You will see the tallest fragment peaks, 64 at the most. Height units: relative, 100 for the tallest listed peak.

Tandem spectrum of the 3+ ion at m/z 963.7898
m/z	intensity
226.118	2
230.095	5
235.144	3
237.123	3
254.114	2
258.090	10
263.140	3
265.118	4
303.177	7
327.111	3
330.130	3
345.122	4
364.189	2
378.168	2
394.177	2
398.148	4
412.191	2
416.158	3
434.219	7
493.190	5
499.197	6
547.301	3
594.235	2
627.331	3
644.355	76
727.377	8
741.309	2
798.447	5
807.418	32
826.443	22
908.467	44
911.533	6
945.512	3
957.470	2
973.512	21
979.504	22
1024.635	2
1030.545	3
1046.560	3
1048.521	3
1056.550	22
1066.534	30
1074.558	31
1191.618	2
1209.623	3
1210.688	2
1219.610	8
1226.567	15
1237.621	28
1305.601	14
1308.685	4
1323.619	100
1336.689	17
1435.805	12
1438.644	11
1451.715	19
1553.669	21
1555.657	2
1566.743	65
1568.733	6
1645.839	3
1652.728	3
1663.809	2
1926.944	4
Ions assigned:
303.18  y2 +QR
434.22  y3 +M
547.30  y4 +L
644.36  y5 +P
807.42  y6 +Y
908.47  y7 +T
979.50  y8 +A
1066.53  y9 +S
1226.57  y10 +C[Carbamidomethyl]
1323.62  y11 +P
1438.64  y12 +D
1553.67  y13 +D
1652.73  y14 +V
727.38  b6
364.19  b6++
826.44  b7 +V
973.51  b8 +F
1074.56  b9 +T
1237.62  b10 +Y
1336.69  b11 +V
1451.72  b12 +D
1566.74  b13 +D
1663.81  b14 +P
627.33  y5-NH3
1048.52  y9-H2O
1305.60  y11-H2O
1056.55  b9-H2O
1219.61  b10-H2O
798.45  a7
945.51  a8
1046.56  a9
1209.62  a10
230.10  internal-PC[Carbamidomethyl]-CO
235.14  internal-YV-CO
237.12  internal-TY-CO
258.09  internal-PC[Carbamidomethyl]
263.14  internal-YV
265.12  internal-TY
327.11  internal-PC[Carbamidomethyl]S-H2O
330.13  internal-VDD
345.12  internal-PC[Carbamidomethyl]S
378.17  internal-YVD
416.16  internal-PC[Carbamidomethyl]SA
493.19  internal-YVDD
Suggested sequence: VVDREQVFTYVDDPC[Carbamidomethyl]SATYPLMQR
Probability: 0.99
PTMs: carbamidomethylation on C15
Elemental formula: C126H193N33O41S2
Matched intensity: 91%
Precursor neutral mass: 2888.348 Da
Stretches of unproven order: V1-Q6, Q23-R24

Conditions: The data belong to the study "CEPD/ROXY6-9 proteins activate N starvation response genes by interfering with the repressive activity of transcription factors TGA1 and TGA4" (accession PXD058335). Sample from Arabidopsis thaliana. Conditions of this sample: strain: Col-0; material: root; treatment: biotin 150 µM, 1 h; extract: streptavidin pull-down of biotinylated proteins. The sample was digested using trypsin. The spectra were recorded on Q Exactive HF. Fragment peaks have been charge-reduced to 1+ wherever their charge could be determined.